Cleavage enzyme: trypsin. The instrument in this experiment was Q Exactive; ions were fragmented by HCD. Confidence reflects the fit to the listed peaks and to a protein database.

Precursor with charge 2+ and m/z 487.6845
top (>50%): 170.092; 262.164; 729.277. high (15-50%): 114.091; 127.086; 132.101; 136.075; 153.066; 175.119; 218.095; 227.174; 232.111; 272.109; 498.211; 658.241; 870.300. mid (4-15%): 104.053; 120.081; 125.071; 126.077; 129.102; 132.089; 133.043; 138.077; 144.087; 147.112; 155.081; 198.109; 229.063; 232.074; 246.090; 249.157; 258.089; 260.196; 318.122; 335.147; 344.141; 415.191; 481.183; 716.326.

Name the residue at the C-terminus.
Arginine, i.e. R.

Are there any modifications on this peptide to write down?
Yes, record carbamidomethylation on C4 and carbamidomethylation on C6.

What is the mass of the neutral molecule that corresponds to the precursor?
By the relation M = (m/z − 1.00728) × 2, M is 973.354 Da.

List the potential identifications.
1. NMAC[Carbamidomethyl]YC[Carbamidomethyl]R	near certain

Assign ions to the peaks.
175.12 = y1, 335.15 = y2, 498.21 = y3, 658.24 = y4, 729.28 = y5, 246.09 = b2, 318.12 = y2-NH3, 481.18 = y3-NH3, 229.06 = b2-NH3, 218.10 = a2, 104.05 = M immonium, 133.04 = C(cam) immonium, 136.08 = Y immonium

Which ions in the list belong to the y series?
y1, y2, y3, y4 and y5.

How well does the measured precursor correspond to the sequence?
The calculated m/z equals 487.6857; accordingly, the error equals -2.4 ppm.